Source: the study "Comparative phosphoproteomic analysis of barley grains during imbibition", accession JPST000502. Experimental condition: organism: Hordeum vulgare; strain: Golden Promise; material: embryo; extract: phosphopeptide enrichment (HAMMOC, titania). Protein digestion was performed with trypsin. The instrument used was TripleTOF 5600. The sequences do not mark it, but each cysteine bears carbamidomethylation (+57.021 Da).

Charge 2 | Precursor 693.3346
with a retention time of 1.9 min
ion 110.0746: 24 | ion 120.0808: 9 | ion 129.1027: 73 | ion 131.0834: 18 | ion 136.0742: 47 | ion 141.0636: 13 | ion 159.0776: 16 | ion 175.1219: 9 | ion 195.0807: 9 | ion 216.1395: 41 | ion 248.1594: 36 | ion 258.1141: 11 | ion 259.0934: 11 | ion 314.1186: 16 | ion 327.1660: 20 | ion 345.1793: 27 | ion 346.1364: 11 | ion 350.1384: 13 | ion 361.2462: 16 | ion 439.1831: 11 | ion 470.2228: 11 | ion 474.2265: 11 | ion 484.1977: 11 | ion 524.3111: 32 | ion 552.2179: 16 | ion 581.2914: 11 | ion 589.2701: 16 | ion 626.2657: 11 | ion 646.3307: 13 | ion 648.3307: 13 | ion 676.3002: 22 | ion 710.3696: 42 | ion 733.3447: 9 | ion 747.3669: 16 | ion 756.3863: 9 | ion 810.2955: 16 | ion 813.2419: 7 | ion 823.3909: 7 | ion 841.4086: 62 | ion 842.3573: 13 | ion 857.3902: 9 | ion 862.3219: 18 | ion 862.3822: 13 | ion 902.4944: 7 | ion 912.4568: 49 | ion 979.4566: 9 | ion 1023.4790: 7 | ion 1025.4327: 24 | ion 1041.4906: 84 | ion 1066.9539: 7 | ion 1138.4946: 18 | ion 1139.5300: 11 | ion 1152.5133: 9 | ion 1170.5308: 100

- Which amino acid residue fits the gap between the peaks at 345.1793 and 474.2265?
  The gap comes to 129.0472. The residue that fits is glutamate (E), residue mass 129.0426.

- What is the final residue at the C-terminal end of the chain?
  Lysine (K)

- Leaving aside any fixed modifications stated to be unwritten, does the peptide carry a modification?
  The answer is no.

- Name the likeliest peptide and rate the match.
  1) SKEEAMADYITK (99%)

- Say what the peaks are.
  129.1027 = y1-H2O, 136.0742 = imm Y, 248.1594 = y2, 259.0934 = internal-EE, 327.1660 = b3-H2O, 345.1793 = b3, 350.1384 = internal-ADY, 361.2462 = y3, 474.2265 = b4, 524.3111 = y4, 676.3002 = b6, 710.3696 = y6, 823.3909 = y7-H2O, 841.4086 = y7, 912.4568 = y8, 1023.4790 = y9-H2O, 1025.4327 = b9, 1041.4906 = y9, 1138.4946 = b10, 1152.5133 = y10-H2O, 1170.5308 = y10

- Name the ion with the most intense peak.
  You are looking at y10 at m/z 1170.5308, which corresponds to the last 10 residues (EEAMADYITK), charge 1+.

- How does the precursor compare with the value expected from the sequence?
  Theoretical m/z = 693.3345, thus error = +0.2 ppm.

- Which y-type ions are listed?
  y2, y3, y4, y6, y7, y8, y9 and y10.